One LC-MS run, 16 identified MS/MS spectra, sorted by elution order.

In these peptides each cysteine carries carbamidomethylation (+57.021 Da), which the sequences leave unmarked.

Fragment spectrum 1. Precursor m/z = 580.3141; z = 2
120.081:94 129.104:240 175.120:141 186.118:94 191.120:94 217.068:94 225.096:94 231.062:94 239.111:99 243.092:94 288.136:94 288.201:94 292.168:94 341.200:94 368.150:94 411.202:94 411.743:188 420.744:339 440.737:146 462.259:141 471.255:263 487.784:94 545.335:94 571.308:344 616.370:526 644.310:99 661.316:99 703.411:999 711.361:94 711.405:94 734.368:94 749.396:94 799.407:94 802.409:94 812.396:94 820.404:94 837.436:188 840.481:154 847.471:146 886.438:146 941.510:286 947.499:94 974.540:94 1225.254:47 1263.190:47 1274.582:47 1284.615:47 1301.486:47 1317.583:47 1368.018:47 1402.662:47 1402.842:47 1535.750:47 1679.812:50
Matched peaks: 120.081 F immonium | 175.120 y1+ | 191.120 a2+ | 225.096 internal HS | 239.111 internal TH | 292.168 a3+ | 420.744 y8++ | 462.259 y9-H2O++ | 471.255 y9++ | 545.335 y5+ | 571.308 parent-H2O++ | 616.370 y6+ | 703.411 y7+ | 799.407 b8+ | 840.481 y8+ | 886.438 b9+ | 941.510 y9+
Shortlist:
1. FATHSAALSVR, 99%
Mods: none
Theoretical neutral mass: 1158.6146 Da
Share of listed intensity explained: 54%
Bond coverage: 8 of 10
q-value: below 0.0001

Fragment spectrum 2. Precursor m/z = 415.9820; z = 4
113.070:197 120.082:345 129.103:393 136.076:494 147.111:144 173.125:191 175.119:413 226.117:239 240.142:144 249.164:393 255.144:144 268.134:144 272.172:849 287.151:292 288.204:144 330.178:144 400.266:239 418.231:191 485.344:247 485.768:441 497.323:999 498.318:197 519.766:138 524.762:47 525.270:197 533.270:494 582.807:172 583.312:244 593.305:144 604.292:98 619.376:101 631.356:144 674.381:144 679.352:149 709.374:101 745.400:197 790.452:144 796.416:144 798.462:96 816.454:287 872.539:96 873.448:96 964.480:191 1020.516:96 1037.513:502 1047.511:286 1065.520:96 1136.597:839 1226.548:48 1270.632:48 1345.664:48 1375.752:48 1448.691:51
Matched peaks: 120.082 F immonium | 175.119 y1+ | 249.164 y4++ | 255.144 y2-NH3+ | 272.172 y2+ | 287.151 b2-NH3+ | 400.266 y3+ | 497.323 y4+ | 524.762 b9-NH3++ | 533.270 b9++ | 582.807 b10++ | 583.312 b10++ isotope | 604.292 b5-H2O+ | 964.480 b8+ | 1047.511 b9-H2O+ | 1065.520 b9+
Shortlist:
1. FRNGFREGTVPKPR, 90%
Mods: none
Theoretical neutral mass: 1659.8958 Da
Share of listed intensity explained: 43%
Bond coverage: 6 of 13
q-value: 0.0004

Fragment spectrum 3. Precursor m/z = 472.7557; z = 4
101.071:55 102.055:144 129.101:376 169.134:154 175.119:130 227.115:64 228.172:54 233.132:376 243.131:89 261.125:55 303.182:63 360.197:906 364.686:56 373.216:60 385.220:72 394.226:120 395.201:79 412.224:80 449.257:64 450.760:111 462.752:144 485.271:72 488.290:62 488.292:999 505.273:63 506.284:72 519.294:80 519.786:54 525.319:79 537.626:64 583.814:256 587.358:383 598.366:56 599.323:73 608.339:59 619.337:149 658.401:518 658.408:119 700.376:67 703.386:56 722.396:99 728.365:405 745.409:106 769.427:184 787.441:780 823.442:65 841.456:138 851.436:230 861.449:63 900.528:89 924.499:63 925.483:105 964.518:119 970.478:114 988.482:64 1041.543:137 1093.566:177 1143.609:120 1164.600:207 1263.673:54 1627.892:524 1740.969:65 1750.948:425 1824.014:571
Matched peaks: 101.071 Q immonium | 102.055 E immonium | 175.119 y1+ | 228.172 internal VK | 233.132 a2+ | 261.125 b2+ | 303.182 y2+ | 360.197 y3+ | 364.686 b6-NH3++ | 385.220 y7-H2O++ | 394.226 y7++ | 450.760 y8++ | 488.292 y4+ | 506.284 y9-H2O++ | 587.358 y5+ | 599.323 b5-H2O+ | 658.401 y6+ | 728.365 b6-NH3+ | 745.409 b6+ | 769.427 y7-H2O+ | 787.441 y7+ | 900.528 y8+ | 970.478 b8-H2O+ | 988.482 b8+ | 1143.609 y10+ | 1627.892 y14+ | 1740.969 y15+
Shortlist:
1. M[Oxidation]ISRLQNEIEAVKGQR, 99%
Mods: oxidation on M1
Theoretical neutral mass: 1886.9996 Da
Share of listed intensity explained: 58%
Bond coverage: 11 of 15
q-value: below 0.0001

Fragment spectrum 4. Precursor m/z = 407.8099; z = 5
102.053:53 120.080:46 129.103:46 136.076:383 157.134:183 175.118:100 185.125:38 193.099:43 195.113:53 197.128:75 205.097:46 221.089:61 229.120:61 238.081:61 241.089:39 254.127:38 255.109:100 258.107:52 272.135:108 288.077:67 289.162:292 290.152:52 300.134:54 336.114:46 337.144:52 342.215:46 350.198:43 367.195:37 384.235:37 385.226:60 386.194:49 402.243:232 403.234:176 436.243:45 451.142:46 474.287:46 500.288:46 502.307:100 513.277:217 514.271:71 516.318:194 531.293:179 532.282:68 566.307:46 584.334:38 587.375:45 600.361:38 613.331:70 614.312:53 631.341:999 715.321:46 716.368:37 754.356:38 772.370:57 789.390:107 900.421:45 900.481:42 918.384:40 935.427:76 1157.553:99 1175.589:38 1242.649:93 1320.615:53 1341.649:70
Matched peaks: 102.053 E immonium | 136.076 Y immonium | 175.118 y1+ | 193.099 a2+ | 221.089 b2+ | 272.135 y2-NH3+ | 289.162 y2+ | 336.114 b3+ | 384.235 y3-H2O+ | 385.226 y3-NH3+ | 402.243 y3+ | 451.142 b4+ | 500.288 internal RNTK | 513.277 y4-H2O+ | 514.271 y4-NH3+ | 531.293 y4+ | 918.384 b8-NH3+ | 935.427 b8+ | 1320.615 b11+
Shortlist:
1. YGDDLRNTKQEIAELNR, 99%
Mods: none
Theoretical neutral mass: 2034.0130 Da
Share of listed intensity explained: 36%
Bond coverage: 9 of 16
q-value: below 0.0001

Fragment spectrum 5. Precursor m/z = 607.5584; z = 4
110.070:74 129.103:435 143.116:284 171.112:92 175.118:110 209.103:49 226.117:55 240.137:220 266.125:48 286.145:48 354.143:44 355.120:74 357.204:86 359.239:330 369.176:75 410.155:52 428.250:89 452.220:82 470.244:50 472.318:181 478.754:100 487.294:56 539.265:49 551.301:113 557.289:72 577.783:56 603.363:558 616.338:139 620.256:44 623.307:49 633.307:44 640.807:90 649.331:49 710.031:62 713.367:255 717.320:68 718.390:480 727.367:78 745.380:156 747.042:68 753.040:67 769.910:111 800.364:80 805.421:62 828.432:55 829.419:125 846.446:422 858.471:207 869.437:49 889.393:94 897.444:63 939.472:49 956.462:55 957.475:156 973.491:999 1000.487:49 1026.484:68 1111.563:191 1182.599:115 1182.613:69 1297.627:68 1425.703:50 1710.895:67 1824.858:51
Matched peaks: 110.070 H immonium | 143.116 a2+ | 171.112 b2+ | 175.118 y1+ | 209.103 internal AH | 266.125 internal HQ | 359.239 y3+ | 428.250 b4+ | 472.318 y4+ | 478.754 y8-H2O++ | 557.289 b5+ | 603.363 y5+ | 623.307 b11++ | 640.807 y11-NH3++ | 710.031 y18+++ | 713.367 y12++ | 717.320 b6+ | 718.390 y6+ | 727.367 b13++ | 753.040 y19+++ | 769.910 y13++ | 800.364 b7-H2O+ | 805.421 y14++ | 828.432 y7-H2O+ | 829.419 y7-NH3+ | 846.446 y7+ | 889.393 b8+ | 957.475 y8-NH3+ | 1000.487 y17++ | 1026.484 b18-NH3++ | 1111.563 y9+ | 1182.599 y10+ | 1297.627 y11+ | 1425.703 y12+ | 1710.895 y15+ | 1824.858 b16+
Shortlist:
1. GLEKECTALKDAHQQDMIALR, 99%
Mods: only the fixed ones
Theoretical neutral mass: 2426.2046 Da
Share of listed intensity explained: 58%
Bond coverage: 18 of 20
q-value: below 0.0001

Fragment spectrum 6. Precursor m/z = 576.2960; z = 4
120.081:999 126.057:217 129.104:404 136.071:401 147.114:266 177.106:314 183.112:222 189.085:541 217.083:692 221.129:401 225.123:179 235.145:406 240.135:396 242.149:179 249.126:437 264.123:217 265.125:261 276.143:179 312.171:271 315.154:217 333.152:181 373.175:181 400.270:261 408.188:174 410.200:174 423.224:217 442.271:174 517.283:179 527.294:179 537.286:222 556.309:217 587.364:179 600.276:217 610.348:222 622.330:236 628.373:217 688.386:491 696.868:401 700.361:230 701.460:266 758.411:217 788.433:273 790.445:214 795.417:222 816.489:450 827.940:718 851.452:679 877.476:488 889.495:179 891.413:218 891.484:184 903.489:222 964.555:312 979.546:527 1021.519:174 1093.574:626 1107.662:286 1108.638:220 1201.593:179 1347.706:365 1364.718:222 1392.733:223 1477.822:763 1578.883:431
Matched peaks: 120.081 F immonium | 189.085 a2+ | 217.083 b2+ | 688.386 y5+ | 696.868 y11++ | 827.940 y13++ | 851.452 y6+ | 877.476 y14++ | 964.555 y7+ | 1093.574 y8+ | 1392.733 y11+
Shortlist:
1. SEGFQVYVNGKELYTFKHR, 90%
Mods: none
Theoretical neutral mass: 2301.1542 Da
Share of listed intensity explained: 31%
Bond coverage: 8 of 18
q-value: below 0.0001
Organism: Cyprinus carpio

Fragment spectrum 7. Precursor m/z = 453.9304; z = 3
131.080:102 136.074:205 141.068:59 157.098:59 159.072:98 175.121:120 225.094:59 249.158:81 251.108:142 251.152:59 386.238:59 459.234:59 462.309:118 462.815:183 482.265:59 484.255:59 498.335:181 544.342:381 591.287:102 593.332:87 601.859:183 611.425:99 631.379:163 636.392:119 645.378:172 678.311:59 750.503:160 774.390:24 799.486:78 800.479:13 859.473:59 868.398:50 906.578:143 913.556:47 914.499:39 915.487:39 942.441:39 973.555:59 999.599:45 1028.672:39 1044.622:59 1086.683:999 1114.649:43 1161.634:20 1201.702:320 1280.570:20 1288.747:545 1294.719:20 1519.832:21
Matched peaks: 131.080 a2+ | 136.074 Y immonium | 141.068 b2-H2O+ | 157.098 internal GV | 175.121 y1+ | 462.309 y8++ | 498.335 y4+ | 593.332 b11++ | 611.425 y5+ | 750.503 y6-NH3+ | 906.578 y8-NH3+ | 1086.683 y9+ | 1201.702 y10+ | 1288.747 y11+
Shortlist:
1. ASDYGVRLPILR, 99%
Mods: none
Theoretical neutral mass: 1358.7670 Da
Share of listed intensity explained: 54%
Bond coverage: 7 of 11
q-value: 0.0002

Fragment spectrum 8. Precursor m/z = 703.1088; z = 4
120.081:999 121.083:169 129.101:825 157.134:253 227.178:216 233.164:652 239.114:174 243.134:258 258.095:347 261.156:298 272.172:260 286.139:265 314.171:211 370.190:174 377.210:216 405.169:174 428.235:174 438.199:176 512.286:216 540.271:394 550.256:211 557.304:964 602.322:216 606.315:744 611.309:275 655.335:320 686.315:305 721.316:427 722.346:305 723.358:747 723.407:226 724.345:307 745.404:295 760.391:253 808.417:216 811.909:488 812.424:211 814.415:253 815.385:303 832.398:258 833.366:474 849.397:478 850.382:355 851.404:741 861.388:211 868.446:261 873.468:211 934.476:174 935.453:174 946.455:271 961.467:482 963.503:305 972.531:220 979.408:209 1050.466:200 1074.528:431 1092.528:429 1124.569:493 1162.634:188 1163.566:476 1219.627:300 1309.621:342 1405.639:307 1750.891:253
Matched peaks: 120.081 F immonium | 121.083 F immonium isotope | 129.101 y1-H2O+ | 286.139 internal GDI | 314.171 internal IAE | 428.235 y8-H2O++ | 540.271 b6-NH3+ | 557.304 b6+ | 655.335 y12++ | 745.404 y7+ | 811.909 y15++ | 868.446 y16++ | 873.468 y8+ | 961.467 b9+ | 1074.528 b10+ | 1124.569 y10+
Shortlist:
1. KIGGSNPCFIIAEIGQNHQGDIEIAK, 90%
Mods: only the fixed ones
Theoretical neutral mass: 2808.4229 Da
Share of listed intensity explained: 32%
Bond coverage: 8 of 25
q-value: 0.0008

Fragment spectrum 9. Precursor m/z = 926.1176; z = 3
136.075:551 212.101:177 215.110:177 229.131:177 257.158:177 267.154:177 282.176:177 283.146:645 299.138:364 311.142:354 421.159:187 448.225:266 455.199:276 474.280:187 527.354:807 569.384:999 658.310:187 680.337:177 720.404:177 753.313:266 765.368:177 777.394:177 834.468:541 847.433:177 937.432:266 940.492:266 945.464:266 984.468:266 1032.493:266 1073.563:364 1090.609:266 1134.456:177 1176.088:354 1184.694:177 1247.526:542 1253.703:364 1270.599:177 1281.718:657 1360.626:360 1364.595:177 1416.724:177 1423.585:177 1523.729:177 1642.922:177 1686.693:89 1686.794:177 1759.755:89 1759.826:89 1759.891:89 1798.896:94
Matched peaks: 136.075 Y immonium | 283.146 a2+ | 311.142 b2+ | 527.354 y5+ | 834.468 y8+ | 1073.563 y10-NH3+ | 1090.609 y10+ | 1134.456 b11+ | 1176.088 y22++ | 1247.526 b12+ | 1360.626 b13+ | 1416.724 y12+
Shortlist:
1. YFDGTGGNNHALLYYQQSGYPLAVK, 90%
Mods: none
Theoretical neutral mass: 2775.3293 Da
Share of listed intensity explained: 37%
Bond coverage: 8 of 24
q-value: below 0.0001

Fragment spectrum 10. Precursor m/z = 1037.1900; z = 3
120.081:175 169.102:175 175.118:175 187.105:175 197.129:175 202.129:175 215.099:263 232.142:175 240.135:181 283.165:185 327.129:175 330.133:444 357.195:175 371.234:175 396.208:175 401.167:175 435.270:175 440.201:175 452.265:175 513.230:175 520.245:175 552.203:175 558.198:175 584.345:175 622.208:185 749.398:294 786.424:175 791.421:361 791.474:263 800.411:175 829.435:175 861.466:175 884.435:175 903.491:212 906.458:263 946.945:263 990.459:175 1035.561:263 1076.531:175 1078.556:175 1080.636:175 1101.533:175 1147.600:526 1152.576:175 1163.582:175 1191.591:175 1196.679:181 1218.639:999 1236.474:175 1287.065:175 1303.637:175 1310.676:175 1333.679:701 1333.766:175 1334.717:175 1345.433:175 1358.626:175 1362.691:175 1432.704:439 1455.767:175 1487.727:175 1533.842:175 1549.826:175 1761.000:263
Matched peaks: 120.081 F immonium | 175.118 y1+ | 187.105 a2+ | 215.099 b2+ | 330.133 b3+ | 401.167 b4+ | 435.270 y3+ | 791.421 y6+ | 906.458 y7+ | 1147.600 y9+ | 1218.639 y10+ | 1310.676 y22-H2O++ | 1333.679 y11+
Shortlist:
1. DVDAAYMNKVELEAKVDALQDEINFLR, 90%
Mods: none
Theoretical neutral mass: 3108.5438 Da
Share of listed intensity explained: 32%
Bond coverage: 10 of 26
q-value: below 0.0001

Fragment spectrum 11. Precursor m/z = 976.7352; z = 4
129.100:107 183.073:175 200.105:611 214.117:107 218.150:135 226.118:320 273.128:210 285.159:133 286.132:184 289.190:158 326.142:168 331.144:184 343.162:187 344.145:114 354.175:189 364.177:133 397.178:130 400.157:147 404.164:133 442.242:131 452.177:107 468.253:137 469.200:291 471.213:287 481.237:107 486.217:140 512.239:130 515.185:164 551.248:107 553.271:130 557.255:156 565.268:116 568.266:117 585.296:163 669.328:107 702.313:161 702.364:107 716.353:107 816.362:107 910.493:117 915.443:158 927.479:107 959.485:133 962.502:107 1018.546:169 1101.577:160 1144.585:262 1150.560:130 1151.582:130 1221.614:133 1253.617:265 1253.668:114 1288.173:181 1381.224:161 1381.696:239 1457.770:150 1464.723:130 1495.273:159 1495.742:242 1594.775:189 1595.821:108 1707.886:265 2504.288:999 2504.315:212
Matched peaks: 183.073 b2-NH3+ | 200.105 b2+ | 218.150 y2+ | 285.159 internal GQV | 289.190 y3+ | 331.144 b3+ | 343.162 internal NVE | 344.145 internal EVD | 400.157 b4-H2O+ | 404.164 internal QMSG | 702.313 b7+ | 816.362 b8+ | 915.443 b9+ | 1018.546 y18++ | 1288.173 y23++ | 1495.273 y27++ | 1594.775 y14+ | 1707.886 y15+ | 2504.288 y22+
Shortlist:
1. AQMSGQVNVEVDAAPQQDLSKIMAEIRDQYEAVAAK, 90%
Mods: none
Theoretical neutral mass: 3902.9143 Da
Share of listed intensity explained: 38%
Bond coverage: 12 of 35
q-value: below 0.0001

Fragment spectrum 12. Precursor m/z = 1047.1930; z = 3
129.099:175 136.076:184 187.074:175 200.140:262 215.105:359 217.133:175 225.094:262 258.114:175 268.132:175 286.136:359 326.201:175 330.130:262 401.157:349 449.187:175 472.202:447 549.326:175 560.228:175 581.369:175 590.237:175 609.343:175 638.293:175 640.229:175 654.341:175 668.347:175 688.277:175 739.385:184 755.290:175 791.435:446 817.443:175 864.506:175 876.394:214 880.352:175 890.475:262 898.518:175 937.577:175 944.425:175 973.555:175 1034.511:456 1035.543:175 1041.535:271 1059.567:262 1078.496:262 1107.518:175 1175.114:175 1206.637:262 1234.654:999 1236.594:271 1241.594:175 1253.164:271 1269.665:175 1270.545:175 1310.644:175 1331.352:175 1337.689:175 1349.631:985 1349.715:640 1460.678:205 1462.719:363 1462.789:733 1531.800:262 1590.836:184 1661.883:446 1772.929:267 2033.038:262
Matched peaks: 136.076 Y immonium | 215.105 b2+ | 330.130 b3+ | 472.202 b5+ | 791.435 y6+ | 880.352 b8+ | 1034.511 y8+ | 1041.535 parent-NH3+++ | 1107.518 b10+ | 1234.654 y10+ | 1253.164 y21++ | 1349.631 b12+ | 1460.678 b13-H2O+ | 1590.836 y13+ | 1661.883 y14+ | 1772.929 y15-H2O+ | 2033.038 y17+
Shortlist:
1. DVDAAYMNKVELEAKLDSLQDEINFLR, 90%
Mods: none
Theoretical neutral mass: 3138.5543 Da
Share of listed intensity explained: 38%
Bond coverage: 12 of 26
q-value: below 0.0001

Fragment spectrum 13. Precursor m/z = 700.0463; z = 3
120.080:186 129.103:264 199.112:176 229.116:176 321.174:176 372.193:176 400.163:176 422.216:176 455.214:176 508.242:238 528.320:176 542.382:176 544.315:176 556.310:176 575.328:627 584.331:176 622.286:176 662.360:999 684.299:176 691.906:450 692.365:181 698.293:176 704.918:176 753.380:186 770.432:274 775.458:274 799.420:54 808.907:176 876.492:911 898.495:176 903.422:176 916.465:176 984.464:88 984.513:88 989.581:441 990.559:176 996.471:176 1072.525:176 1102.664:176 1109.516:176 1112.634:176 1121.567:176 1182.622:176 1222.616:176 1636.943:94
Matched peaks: 229.116 internal DI | 455.214 internal PEDI | 508.242 b5-NH3+ | 575.328 y5+ | 622.286 b6-H2O+ | 662.360 y6+ | 753.380 b7+ | 775.458 y7+ | 876.492 y8+ | 989.581 y9+ | 996.471 b9+ | 1102.664 y10+ | 1222.616 b11+
Shortlist:
1. ALNPEDIDQLITISGMVIR, 90%
Mods: none
Theoretical neutral mass: 2097.1140 Da
Share of listed intensity explained: 45%
Bond coverage: 7 of 18
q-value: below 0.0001

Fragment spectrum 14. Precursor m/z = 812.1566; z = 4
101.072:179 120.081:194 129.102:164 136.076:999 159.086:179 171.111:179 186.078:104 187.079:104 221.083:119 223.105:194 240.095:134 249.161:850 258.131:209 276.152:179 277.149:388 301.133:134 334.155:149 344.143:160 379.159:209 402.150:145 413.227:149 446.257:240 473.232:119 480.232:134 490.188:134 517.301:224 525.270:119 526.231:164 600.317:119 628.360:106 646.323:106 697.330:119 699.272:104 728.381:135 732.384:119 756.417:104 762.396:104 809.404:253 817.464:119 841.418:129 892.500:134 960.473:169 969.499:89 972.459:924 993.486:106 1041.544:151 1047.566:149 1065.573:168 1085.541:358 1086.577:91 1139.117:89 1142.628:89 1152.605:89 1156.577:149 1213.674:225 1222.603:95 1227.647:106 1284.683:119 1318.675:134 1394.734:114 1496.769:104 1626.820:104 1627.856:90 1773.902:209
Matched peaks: 101.072 Q immonium | 120.081 F immonium | 129.102 y1-H2O+ | 136.076 Y immonium | 171.111 internal GL | 249.161 a2+ | 276.152 y2+ | 277.149 b2+ | 379.159 internal QSY | 446.257 y4+ | 517.301 y5+ | 646.323 y6+ | 809.404 y7+ | 972.459 y8+ | 1065.573 y18++ | 1085.541 y9+ | 1284.683 y11+ | 1626.820 y14+ | 1773.902 y15+
Shortlist:
1. LYGEQSYQFVEKFLNDAKIYYEAGLEK, 90%
Mods: none
Theoretical neutral mass: 3244.5968 Da
Share of listed intensity explained: 51%
Bond coverage: 12 of 26
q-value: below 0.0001

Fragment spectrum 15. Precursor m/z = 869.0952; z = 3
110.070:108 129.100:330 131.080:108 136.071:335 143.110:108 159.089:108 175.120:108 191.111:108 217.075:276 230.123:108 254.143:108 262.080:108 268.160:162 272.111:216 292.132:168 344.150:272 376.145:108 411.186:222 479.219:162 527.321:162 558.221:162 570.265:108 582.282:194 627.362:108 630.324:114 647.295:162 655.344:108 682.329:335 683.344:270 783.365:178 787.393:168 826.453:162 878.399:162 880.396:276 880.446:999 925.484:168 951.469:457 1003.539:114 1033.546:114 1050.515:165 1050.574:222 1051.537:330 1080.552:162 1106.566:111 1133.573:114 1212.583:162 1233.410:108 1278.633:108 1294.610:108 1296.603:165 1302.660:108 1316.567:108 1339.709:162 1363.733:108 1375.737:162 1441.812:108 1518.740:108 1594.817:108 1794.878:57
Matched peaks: 175.120 y1+ | 682.329 y5+ | 787.393 b7+ | 880.446 y7+ | 951.469 y8+ | 1212.583 b10+ | 1294.610 y11+
Shortlist:
1. VSMENILVYYVDEVAPTFTMQR, 90%
Mods: none
Theoretical neutral mass: 2604.2604 Da
Share of listed intensity explained: 22%
Bond coverage: 7 of 21
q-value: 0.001

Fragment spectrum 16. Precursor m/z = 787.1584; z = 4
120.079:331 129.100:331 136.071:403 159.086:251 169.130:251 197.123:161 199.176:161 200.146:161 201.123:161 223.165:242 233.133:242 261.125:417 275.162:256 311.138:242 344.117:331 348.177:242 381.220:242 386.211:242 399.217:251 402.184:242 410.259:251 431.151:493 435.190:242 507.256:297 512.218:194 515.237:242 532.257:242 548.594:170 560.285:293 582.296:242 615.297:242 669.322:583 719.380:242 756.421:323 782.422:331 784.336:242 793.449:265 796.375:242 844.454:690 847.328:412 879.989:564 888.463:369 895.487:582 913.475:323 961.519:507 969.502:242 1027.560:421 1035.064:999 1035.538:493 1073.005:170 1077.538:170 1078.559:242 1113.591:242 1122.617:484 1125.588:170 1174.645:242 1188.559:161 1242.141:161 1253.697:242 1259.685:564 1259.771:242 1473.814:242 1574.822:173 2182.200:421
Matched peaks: 120.079 F immonium | 129.100 y1-H2O+ | 201.123 y2-NH3+ | 233.133 a2+ | 261.125 b2+ | 386.211 y4-H2O+ | 435.190 b4+ | 515.237 y5-NH3+ | 669.322 y6+ | 782.422 y7+ | 847.328 b8-H2O+ | 879.989 y16++ | 895.487 y8+ | 961.519 y17++ | 1035.064 y18++ | 1122.617 y10+ | 1242.141 y22++ | 1259.685 y11+ | 1473.814 y13+ | 2182.200 y19+
Shortlist:
1. M[Oxidation]LSSPMDSVLFYAITTLHNLLLHQEGAK, 90%
Mods: oxidation on M1
Theoretical neutral mass: 3144.5988 Da
Share of listed intensity explained: 41%
Bond coverage: 13 of 27
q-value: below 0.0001

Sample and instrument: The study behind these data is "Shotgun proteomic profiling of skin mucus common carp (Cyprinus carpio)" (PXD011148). The sample comes from Cyprinus carpio. Sample details: material: skin mucus; treatment: Ichthyophthirius multifiliis exposure by cohabitation; time: 9 days post-exposure; group: exposed 9 days. Proteins were digested with trypsin. The experiment used TripleTOF 5600 as its mass spectrometer.